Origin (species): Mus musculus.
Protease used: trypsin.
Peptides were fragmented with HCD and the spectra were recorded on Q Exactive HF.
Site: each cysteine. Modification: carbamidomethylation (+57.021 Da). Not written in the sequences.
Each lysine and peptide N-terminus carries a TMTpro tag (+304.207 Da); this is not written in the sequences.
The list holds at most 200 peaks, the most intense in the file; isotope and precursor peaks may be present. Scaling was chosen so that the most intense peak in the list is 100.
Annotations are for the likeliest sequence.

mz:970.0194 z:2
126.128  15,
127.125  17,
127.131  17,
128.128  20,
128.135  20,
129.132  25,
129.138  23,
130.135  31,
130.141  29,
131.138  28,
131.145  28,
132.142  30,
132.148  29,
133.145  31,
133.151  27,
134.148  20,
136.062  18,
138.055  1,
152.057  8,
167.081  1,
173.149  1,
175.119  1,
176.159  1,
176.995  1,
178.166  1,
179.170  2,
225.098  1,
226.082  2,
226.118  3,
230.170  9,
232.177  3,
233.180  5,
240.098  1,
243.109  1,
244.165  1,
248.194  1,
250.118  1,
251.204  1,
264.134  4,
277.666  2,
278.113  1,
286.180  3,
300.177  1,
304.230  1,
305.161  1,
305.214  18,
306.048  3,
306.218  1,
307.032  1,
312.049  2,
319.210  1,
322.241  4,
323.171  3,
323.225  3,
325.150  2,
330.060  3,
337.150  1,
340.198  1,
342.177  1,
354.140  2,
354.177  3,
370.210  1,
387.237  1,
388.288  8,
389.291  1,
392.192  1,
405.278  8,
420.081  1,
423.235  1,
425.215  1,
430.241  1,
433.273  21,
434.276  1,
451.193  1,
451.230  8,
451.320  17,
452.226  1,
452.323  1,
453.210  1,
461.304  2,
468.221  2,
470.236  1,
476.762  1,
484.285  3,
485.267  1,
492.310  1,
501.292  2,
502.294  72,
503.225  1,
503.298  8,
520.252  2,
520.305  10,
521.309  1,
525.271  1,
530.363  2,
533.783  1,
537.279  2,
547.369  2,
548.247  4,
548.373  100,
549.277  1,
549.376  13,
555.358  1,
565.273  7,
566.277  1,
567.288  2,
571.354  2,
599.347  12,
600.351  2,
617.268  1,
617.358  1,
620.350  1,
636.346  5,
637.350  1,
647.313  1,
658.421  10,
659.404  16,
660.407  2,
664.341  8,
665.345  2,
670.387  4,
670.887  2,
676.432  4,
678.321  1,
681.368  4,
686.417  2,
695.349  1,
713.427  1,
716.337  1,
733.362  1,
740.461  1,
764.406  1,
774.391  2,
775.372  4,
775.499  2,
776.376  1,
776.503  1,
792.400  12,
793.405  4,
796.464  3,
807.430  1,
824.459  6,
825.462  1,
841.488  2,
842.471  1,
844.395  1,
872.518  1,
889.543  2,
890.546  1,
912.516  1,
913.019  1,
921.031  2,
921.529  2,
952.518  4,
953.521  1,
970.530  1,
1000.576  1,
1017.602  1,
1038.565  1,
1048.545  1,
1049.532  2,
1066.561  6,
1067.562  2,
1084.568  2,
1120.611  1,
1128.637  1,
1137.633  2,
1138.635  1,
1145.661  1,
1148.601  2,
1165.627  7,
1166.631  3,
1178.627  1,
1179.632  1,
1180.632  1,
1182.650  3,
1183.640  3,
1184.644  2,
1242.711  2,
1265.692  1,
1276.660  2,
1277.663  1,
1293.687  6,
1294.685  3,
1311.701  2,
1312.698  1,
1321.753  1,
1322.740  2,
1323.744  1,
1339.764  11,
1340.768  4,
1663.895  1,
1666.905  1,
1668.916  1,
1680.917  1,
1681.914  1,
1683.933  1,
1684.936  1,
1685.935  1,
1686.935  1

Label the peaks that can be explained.
451.320 [y1] | 548.373 [y2] | 676.432 [y3] | 775.499 [y4] | 889.543 [y5] | 1017.602 [y6] | 1145.661 [y7] | 1242.711 [y8] | 1339.764 [y9] | 670.387 [y9(2+)] | 433.273 [b1] | 530.363 [y2-H2O] | 658.421 [y3-H2O] | 659.404 [y3-NH3] | 872.518 [y5-NH3] | 1000.576 [y6-NH3] | 1128.637 [y7-NH3] | 1322.740 [y9-NH3] | 502.294 [b2-H3PO4] | 599.347 [b3-H3PO4] | 824.459 [b5-H3PO4] | 952.518 [b6-H3PO4] | 1066.561 [b7-H3PO4] | 1165.627 [b8-H3PO4] | 1293.687 [b9-H3PO4] | 405.278 [a1] | 921.031 [parent-H3PO4(2+)] | 226.118 [PQ internal] | 243.109 [QN internal] | 323.171 [PPQ internal] | 342.177 [QNV internal] | 354.177 [PQQ internal] | 451.230 [PPQQ internal] | 468.221 [PQQN internal] | 470.236 [QQNV internal] | 565.273 [PPQQN internal] | 567.288 [PQQNV internal] | 664.341 [PPQQNV internal] | 695.349 [PQQNVQ internal] | 305.214 [tag ion] | 126.128 [reporter ion] | 127.125 [reporter ion] | 127.131 [reporter ion] | 128.128 [reporter ion] | 128.135 [reporter ion] | 129.132 [reporter ion] | 129.138 [reporter ion] | 130.135 [reporter ion] | 130.141 [reporter ion] | 131.138 [reporter ion] | 131.145 [reporter ion] | 132.142 [reporter ion] | 132.148 [reporter ion] | 133.145 [reporter ion] | 133.151 [reporter ion] | 134.148 [reporter ion] | 306.218 [tag ion iso1] | 434.276 [b1 iso1] | 452.323 [y1 iso1] | 503.298 [b2-H3PO4 iso1] | 549.376 [y2 iso1] | 566.277 [PPQQN internal iso1] | 600.351 [b3-H3PO4 iso1] | 660.407 [y3-NH3 iso1] | 665.345 [PPQQNV internal iso1] | 670.887 [y9(2+) iso1] | 776.503 [y4 iso1] | 825.462 [b5-H3PO4 iso1] | 890.546 [y5 iso1] | 921.529 [parent-H3PO4(2+) iso1] | 953.521 [b6-H3PO4 iso1] | 1067.562 [b7-H3PO4 iso1] | 1166.631 [b8-H3PO4 iso1] | 1294.685 [b9-H3PO4 iso1] | 1323.744 [y9-NH3 iso1] | 1340.768 [y9 iso1]

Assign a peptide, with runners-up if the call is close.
{"QS[Phospho]PPQQNVQPK": "firm, 99%"}

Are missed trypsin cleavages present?
Zero missed sites.

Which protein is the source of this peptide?
Bromodomain-containing protein 4 (Brd4, Q9ESU6), residues 1085 to 1095.

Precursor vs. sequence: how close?
The calculated m/z comes out at 970.0183, for an error of +1.1 ppm.

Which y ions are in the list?
y1, y2, y3, y4, y5, y6, y7, y8 and y9.